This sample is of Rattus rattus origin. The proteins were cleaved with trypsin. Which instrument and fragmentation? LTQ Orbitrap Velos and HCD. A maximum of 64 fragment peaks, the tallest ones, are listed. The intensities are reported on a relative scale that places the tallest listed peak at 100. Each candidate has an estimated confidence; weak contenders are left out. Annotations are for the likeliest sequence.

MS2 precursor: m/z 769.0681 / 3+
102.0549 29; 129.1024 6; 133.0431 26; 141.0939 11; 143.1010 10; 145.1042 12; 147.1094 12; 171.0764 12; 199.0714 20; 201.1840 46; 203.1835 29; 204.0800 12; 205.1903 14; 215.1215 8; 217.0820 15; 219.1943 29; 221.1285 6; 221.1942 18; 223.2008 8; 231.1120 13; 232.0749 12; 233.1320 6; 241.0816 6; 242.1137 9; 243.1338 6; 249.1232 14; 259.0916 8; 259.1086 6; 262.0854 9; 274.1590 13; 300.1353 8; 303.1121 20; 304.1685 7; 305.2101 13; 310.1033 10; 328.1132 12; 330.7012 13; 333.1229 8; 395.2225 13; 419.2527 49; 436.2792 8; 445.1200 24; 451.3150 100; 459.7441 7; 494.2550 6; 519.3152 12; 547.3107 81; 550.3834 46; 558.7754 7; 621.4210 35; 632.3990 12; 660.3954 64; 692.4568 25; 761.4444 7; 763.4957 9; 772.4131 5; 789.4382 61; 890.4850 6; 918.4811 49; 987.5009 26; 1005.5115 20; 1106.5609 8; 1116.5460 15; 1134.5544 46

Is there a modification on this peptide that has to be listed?
Yes, an iTRAQ 8-plex tag on the N-terminus, carbamidomethylation on C10 and an iTRAQ 8-plex tag on K15.

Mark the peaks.
immonium E at 102.05, immonium C(cam) at 133.04, int(ES-H2O) at 199.07, int(C(cam)A-CO) at 204.08, int(ES) at 217.08, int(FT-CO) at 221.13, int(FT-H2O) at 231.11, int(C(cam)A) at 232.07, int(EE-H2O) at 241.08, int(LE) at 243.13, int(FT) at 249.12, int(EE) at 259.09, int(TC(cam)) at 262.09, int(C(cam)AA) at 303.11, intact tag at 305.21, int(TC(cam)A) at 333.12, b1+ at 419.25, y1+ at 451.32, a2+ at 519.32, b2+ at 547.31, y2+ at 550.38, y3+ at 621.42, a3+ at 632.40, b3+ at 660.40, y4+ at 692.46, a4+ at 761.44, y5+ at 763.50, b4-NH3+ at 772.41, b4+ at 789.44, a5+ at 890.49, b5+ at 918.48, b6-H2O+ at 987.50, b6+ at 1005.51, a7+ at 1106.56, b7-H2O+ at 1116.55, b7+ at 1134.55

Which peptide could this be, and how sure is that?
(itraq8)-NQLEESEFTC(cam)AAAVK(itraq8)
Confidence in the match: 99%
Lower-ranked matches: -

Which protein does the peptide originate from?
Unconventional myosin-XVIIIa (Myo18a, D3ZFD0, Rattus norvegicus), residues 1680 to 1694.

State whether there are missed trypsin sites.
No missed cleavages.